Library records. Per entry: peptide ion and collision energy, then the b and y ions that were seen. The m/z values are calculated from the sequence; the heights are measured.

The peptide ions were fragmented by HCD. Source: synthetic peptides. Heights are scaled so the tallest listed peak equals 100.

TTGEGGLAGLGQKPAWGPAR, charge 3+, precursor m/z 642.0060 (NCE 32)
* [175.119, 20] "y1"
* [203.103, 43] "b2"
* [260.124, 5] "b3"
* [343.209, 5] "y3"
* [377.703, 5] "y7^2+"
* [389.167, 7] "b4"
* [400.230, 20] "y4"
* [441.751, 4] "y8^2+"
* [534.291, 14] "y10^2+"
* [586.310, 12] "y5"
* [616.294, 4] "b7"
* [619.344, 46] "y12^2+"
* [654.862, 46] "y13^2+"
* [711.404, 12] "y14^2+"
* [739.915, 23] "y15^2+"
* [754.399, 86] "y7"
* [768.426, 70] "y16^2+"
* [832.947, 19] "y17^2+"
* [857.436, 11] "b10"
* [861.458, 100] "y18^2+"
* [882.494, 16] "y8"
* [1067.574, 23] "y10"
* [1237.680, 13] "y12"

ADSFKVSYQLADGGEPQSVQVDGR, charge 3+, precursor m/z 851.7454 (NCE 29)
* [175.119, 2] "y1"
* [187.071, 10] "b2"
* [232.140, 27] "y2"
* [274.103, 3] "b3"
* [347.167, 12] "y3"
* [421.172, 2] "b4"
* [446.236, 11] "y4"
* [493.257, 65] "y9^2+"
* [513.748, 6] "b9^2+"
* [549.267, 4] "b5"
* [570.290, 5] "b10^2+"
* [574.294, 27] "y5"
* [605.809, 2] "b11^2+"
* [648.335, 11] "b6"
* [663.322, 1] "b12^2+"
* [672.313, 1] "y13^2+"
* [673.363, 10] "y6"
* [691.833, 1] "b13^2+"
* [720.344, 1] "b14^2+"
* [735.367, 7] "b7"
* [760.395, 33] "y7"
* [888.453, 8] "y8"
* [898.430, 7] "b8"
* [985.506, 100] "y9"
* [1026.489, 20] "b9"
* [1114.549, 5] "y10"
* [1139.573, 6] "b10"
* [1140.566, 6] "y21^2+"
* [1171.570, 5] "y11"
* [1210.610, 7] "b11"
* [1228.592, 10] "y12"
* [1325.637, 5] "b12"
* [1343.619, 10] "y13"
* [1382.659, 2] "b13"
* [1414.656, 4] "y14"
* [1439.680, 1] "b14"
* [1568.723, 9] "b15"

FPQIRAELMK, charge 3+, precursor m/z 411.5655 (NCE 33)
* [147.113, 89] "y1"
* [245.128, 9] "b2"
* [278.153, 26] "y2"
* [357.208, 12] "b6^2+"
* [373.187, 2] "b3"
* [391.237, 14] "y3"
* [421.730, 2] "b7^2+"
* [430.755, 19] "y7^2+"
* [478.272, 3] "b8^2+"
* [486.271, 15] "b4"
* [494.784, 49] "y8^2+"
* [520.280, 2] "y4"
* [543.310, 100] "y9^2+"
* [591.317, 2] "y5"
* [713.409, 2] "b6"
* [747.418, 4] "y6"
* [842.452, 21] "b7"
* [860.502, 17] "y7"
* [955.536, 3] "b8"
* [988.561, 7] "y8"

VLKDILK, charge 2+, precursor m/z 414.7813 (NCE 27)
* [147.113, 54] "y1"
* [213.160, 15] "b2"
* [260.197, 25] "y2"
* [365.247, 20] "y6^2+"
* [373.281, 12] "y3"
* [616.403, 100] "y5"
* [729.487, 28] "y6"

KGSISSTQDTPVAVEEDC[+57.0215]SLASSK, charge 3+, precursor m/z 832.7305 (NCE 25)
* [147.113, 9] "y1"
* [186.124, 1] "b2"
* [234.145, 27] "y2"
* [273.156, 1] "b3"
* [321.177, 68] "y3"
* [376.684, 2] "y7^2+"
* [386.240, 10] "b4"
* [392.214, 47] "y4"
* [395.209, 1] "b8^2+"
* [434.197, 2] "y8^2+"
* [452.722, 8] "b9^2+"
* [473.272, 6] "b5"
* [498.719, 4] "y9^2+"
* [503.246, 44] "b10^2+"
* [505.298, 13] "y5"
* [551.772, 45] "b11^2+"
* [560.304, 5] "b6"
* [563.240, 8] "y10^2+"
* [592.330, 28] "y6"
* [601.307, 48] "b12^2+"
* [612.774, 13] "y11^2+"
* [636.825, 72] "b13^2+"
* [648.293, 7] "y12^2+"
* [661.352, 8] "b7"
* [686.359, 24] "b14^2+"
* [746.353, 53] "y14^2+"
* [750.881, 8] "b15^2+"
* [752.361, 24] "y7"
* [789.410, 11] "b8"
* [796.877, 4] "y15^2+"
* [815.402, 4] "b16^2+"
* [867.388, 52] "y8"
* [872.915, 2] "b17^2+"
* [904.437, 20] "b9"
* [996.430, 72] "y9"
* [996.447, 72] "b19^2+"
* [1005.485, 100] "b10"
* [1088.507, 4] "b21^2+"
* [1112.518, 1] "y21^2+"
* [1125.473, 97] "y10"
* [1132.023, 1] "b22^2+"
* [1201.606, 31] "b12"
* [1224.541, 48] "y11"
* [1272.643, 32] "b13"
* [1295.578, 42] "y12"
* [1371.711, 16] "b14"
* [1394.647, 7] "y13"
* [1491.700, 13] "y14"
* [1500.754, 3] "b15"

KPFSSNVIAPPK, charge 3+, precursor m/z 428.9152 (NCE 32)
* [147.113, 5] "y1"
* [171.113, 2] "y3^2+"
* [206.631, 1] "y4^2+"
* [226.155, 10] "b2"
* [244.166, 31] "y2"
* [263.173, 1] "y5^2+"
* [331.169, 1] "b6^2+"
* [341.218, 100] "y3"
* [373.223, 4] "b3"
* [380.703, 1] "b7^2+"
* [412.255, 51] "y4"
* [460.255, 5] "b4"
* [525.340, 16] "y5"
* [547.287, 8] "b5"
* [624.408, 2] "y6"
* [661.330, 46] "b6"
* [760.399, 31] "b7"
* [873.483, 1] "b8"

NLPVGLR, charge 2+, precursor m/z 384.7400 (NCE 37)
* [175.119, 35] "y1"
* [228.134, 3] "b2"
* [271.176, 17] "y5^2+"
* [288.203, 2] "y2"
* [325.187, 1] "b3"
* [345.224, 38] "y3"
* [444.293, 43] "y4"
* [541.346, 100] "y5"
* [654.430, 1] "y6"

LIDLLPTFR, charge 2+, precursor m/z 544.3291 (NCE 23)
* [175.119, 2] "y1"
* [227.175, 56] "b2"
* [342.202, 37] "b3"
* [423.235, 3] "y3"
* [455.286, 45] "b4"
* [487.787, 3] "y8^2+"
* [520.288, 100] "y4"
* [568.370, 26] "b5"
* [633.372, 30] "y5"
* [746.456, 14] "y6"
* [861.483, 100] "y7"
* [974.567, 3] "y8"

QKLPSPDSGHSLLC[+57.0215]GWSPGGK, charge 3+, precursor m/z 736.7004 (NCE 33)
* [147.113, 21] "y1"
* [204.134, 14] "y2"
* [257.161, 13] "b2"
* [261.156, 12] "y3"
* [358.208, 100] "y4"
* [370.245, 37] "b3"
* [427.224, 5] "b8^2+"
* [445.241, 34] "y5"
* [631.320, 5] "y6"
* [649.819, 5] "y12^2+"
* [688.341, 17] "y7"
* [721.846, 8] "y14^2+"
* [789.391, 6] "b15^2+"
* [827.886, 35] "y16^2+"
* [848.372, 18] "y8"
* [871.402, 12] "y17^2+"
* [919.928, 23] "y18^2+"
* [961.456, 16] "y9"
* [976.470, 32] "y19^2+"
* [1040.518, 4] "y20^2+"
* [1047.522, 6] "b10"
* [1074.540, 7] "y10"
* [1161.572, 13] "y11"
* [1298.631, 5] "y12"
* [1442.685, 4] "y14"

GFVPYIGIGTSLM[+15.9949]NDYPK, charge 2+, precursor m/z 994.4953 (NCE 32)
* [147.113, 17] "y1"
* [205.097, 80] "b2"
* [244.166, 66] "y2"
* [304.166, 25] "b3"
* [401.218, 11] "b4"
* [407.229, 37] "y3"
* [522.256, 11] "y4"
* [564.282, 10] "b5"
* [571.263, 2] "y10^2+"
* [627.805, 2] "y11^2+"
* [636.299, 23] "y5"
* [656.316, 2] "y12^2+"
* [677.366, 11] "b6"
* [712.858, 5] "y13^2+"
* [734.387, 4] "b7"
* [783.334, 19] "y6"
* [794.390, 1] "y14^2+"
* [842.916, 25] "y15^2+"
* [847.471, 2] "b8"
* [892.450, 2] "y16^2+"
* [896.418, 13] "y7"
* [904.493, 2] "b9"
* [983.450, 21] "y8"
* [1084.498, 18] "y9"
* [1141.519, 100] "y10"
* [1254.604, 19] "y11"
* [1311.625, 89] "y12"
* [1424.709, 30] "y13"
* [1587.772, 7] "y14"
* [1684.825, 22] "y15"

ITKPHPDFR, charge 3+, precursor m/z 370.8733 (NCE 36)
* [175.119, 9] "y1"
* [215.139, 1] "b2"
* [267.637, 5] "y4^2+"
* [322.187, 100] "y2"
* [336.167, 10] "y5^2+"
* [384.693, 3] "y6^2+"
* [437.214, 9] "y3"
* [448.741, 1] "y7^2+"
* [534.267, 45] "y4"
* [671.326, 7] "y5"
* [768.379, 25] "y6"

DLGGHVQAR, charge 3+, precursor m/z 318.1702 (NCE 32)
* [175.119, 85] "y1"
* [246.156, 16] "y2"
* [305.675, 34] "y5^2+"
* [334.185, 8] "y6^2+"
* [362.696, 15] "y7^2+"
* [374.215, 53] "y3"
* [473.283, 100] "y4"
* [610.342, 5] "y5"

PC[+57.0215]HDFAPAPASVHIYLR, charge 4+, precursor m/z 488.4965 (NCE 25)
* [175.119, 1] "y1"
* [198.078, 1] "b3^2+"
* [255.592, 6] "b4^2+"
* [258.091, 1] "b2"
* [282.679, 1] "y4^2+"
* [288.203, 1] "y2"
* [329.126, 34] "b5^2+"
* [351.208, 3] "y5^2+"
* [352.538, 12] "y9^3+"
* [364.645, 35] "b6^2+"
* [376.217, 1] "y10^3+"
* [395.150, 1] "b3"
* [400.742, 1] "y6^2+"
* [408.568, 52] "y11^3+"
* [413.171, 12] "b7^2+"
* [432.247, 2] "y12^3+"
* [444.259, 3] "y7^2+"
* [448.690, 5] "b8^2+"
* [451.266, 4] "y3"
* [479.777, 4] "y8^2+"
* [510.177, 16] "b4"
* [528.303, 100] "y9^2+"
* [532.735, 1] "b10^2+"
* [563.822, 14] "y10^2+"
* [612.348, 44] "y11^2+"
* [618.642, 1] "y16^3+"
* [647.867, 3] "y12^2+"
* [657.245, 8] "b5"
* [701.409, 5] "y5"
* [728.282, 18] "b6"
* [800.478, 1] "y6"
* [887.510, 2] "y7"
* [896.372, 1] "b8"
* [958.547, 1] "y8"
* [1055.600, 4] "y9"
* [1126.637, 1] "y10"